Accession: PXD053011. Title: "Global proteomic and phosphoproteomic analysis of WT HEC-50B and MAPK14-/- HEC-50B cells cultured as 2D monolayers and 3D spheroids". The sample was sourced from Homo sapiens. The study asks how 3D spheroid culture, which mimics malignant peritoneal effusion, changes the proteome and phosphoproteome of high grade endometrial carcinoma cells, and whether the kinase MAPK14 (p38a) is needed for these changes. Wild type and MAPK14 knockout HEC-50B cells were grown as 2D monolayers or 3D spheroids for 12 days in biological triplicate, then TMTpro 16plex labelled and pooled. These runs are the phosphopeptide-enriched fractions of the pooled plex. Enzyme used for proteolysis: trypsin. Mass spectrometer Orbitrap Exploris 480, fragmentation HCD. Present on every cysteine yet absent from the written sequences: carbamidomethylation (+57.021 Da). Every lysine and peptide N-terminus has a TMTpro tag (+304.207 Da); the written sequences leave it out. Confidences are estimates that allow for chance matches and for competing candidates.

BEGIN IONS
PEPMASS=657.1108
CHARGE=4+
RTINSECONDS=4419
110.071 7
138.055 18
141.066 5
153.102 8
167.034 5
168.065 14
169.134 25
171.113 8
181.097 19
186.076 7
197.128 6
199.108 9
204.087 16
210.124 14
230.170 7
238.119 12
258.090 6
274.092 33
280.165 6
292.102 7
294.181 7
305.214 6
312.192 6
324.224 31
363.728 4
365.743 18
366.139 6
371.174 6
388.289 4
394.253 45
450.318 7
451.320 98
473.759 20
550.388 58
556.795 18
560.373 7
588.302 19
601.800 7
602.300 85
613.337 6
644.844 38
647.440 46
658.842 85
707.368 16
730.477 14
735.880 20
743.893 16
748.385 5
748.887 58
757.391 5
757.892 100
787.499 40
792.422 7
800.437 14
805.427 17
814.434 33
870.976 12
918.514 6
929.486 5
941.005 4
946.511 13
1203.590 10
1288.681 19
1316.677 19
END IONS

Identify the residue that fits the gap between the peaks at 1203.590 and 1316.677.
Gap of 113.087 observed, consistent with residue mass 113.084 for leucine or isoleucine (L/I).

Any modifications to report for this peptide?
Yes. The peptide carries the following: phosphorylation on T14.

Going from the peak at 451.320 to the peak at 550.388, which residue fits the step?
A gap of 99.068 fits valine (V), residue mass 99.068.

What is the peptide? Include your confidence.
DRCPLPCIPTLIGT(ph)PVK, 99%

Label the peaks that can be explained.
451.320 is y1; 550.388 is y2; 647.440 is y3; 324.224 is y3++; 946.511 is b5; 473.759 is b5++; 1203.590 is b7; 602.300 is b7++; 1316.677 is b8; 658.842 is b8++; 707.368 is b9++; 757.892 is b10++; 814.434 is b11++; 870.976 is b12++; 730.477 is y4-H3PO4; 365.743 is y4-H3PO4++; 787.499 is y5-H3PO4; 394.253 is y5-H3PO4++; 280.165 is b2-NH3++; 929.486 is b5-NH3; 748.887 is b10-H2O++; 805.427 is b11-H2O++; 941.005 is b14-H3PO4++; 918.514 is a5; 1288.681 is a8; 169.134 is int(PV-CO); 171.113 is int(IG); 181.097 is int(PT-H2O); 197.128 is int(PV); 199.108 is int(PT); 258.090 is int(CP); 294.181 is int(IPT-H2O); 312.192 is int(IPT); 371.174 is int(CPL); 305.214 is whole tag

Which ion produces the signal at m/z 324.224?
Peak m/z 324.224 -> y3++: the last 3 residues (PVK), charge 2+.